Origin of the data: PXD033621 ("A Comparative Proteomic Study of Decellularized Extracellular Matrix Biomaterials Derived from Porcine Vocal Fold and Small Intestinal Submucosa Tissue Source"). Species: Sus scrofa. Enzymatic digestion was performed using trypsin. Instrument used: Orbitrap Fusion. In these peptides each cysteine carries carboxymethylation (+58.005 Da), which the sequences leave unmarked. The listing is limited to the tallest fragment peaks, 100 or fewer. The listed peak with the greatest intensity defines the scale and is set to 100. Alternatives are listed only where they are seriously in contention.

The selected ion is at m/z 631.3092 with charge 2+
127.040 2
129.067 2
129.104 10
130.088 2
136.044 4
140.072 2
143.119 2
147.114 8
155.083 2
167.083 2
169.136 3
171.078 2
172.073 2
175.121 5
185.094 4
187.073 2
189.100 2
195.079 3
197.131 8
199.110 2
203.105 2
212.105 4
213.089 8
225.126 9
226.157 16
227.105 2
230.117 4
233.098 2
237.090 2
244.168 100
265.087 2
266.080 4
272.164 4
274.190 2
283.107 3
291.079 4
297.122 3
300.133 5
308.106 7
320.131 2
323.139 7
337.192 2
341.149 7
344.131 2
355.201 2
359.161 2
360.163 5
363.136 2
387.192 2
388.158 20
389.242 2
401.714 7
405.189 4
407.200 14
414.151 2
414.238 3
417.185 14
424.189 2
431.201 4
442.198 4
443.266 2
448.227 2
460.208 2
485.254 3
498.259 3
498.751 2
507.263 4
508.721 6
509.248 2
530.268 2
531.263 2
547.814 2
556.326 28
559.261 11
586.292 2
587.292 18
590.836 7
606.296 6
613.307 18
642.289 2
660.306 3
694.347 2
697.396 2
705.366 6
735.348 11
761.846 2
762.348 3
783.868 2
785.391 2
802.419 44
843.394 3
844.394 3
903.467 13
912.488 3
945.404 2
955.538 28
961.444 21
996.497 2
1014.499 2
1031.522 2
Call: ETQTPVM(+31.99)AQPK
Conf.: highly likely, 90%
Other candidates: n/a
PTMs: dioxidation on M7 | Elemental formula: C52H88N14O20S | Monoisotopic mass: 1260.6020 Da | Precursor error: +1.5 ppm | Share of listed intensity explained: 43% | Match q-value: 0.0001
Fragment ions: 129.10 -> y1-H2O; 130.09 -> y1-NH3; 147.11 -> y1; 203.11 -> a2; 213.09 -> b2-H2O; 226.16 -> y2-H2O; 244.17 -> y2; 341.15 -> b3-H2O; 355.20 -> y3-NH3; 359.16 -> b3; 360.16 -> int(PVM(+31.99)); 363.14 -> int(M(+31.99)AQ); 401.71 -> y7 2+; 431.20 -> int(PVM(+31.99)A); 442.20 -> b4-H2O; 443.27 -> y4; 460.21 -> b4; 507.26 -> y9-H2O 2+; 559.26 -> int(PVM(+31.99)AQ); 606.30 -> y5; 705.37 -> y6; 785.39 -> y7-NH3; 802.42 -> y7; 903.47 -> y8; 1014.50 -> y9-NH3; 1031.52 -> y9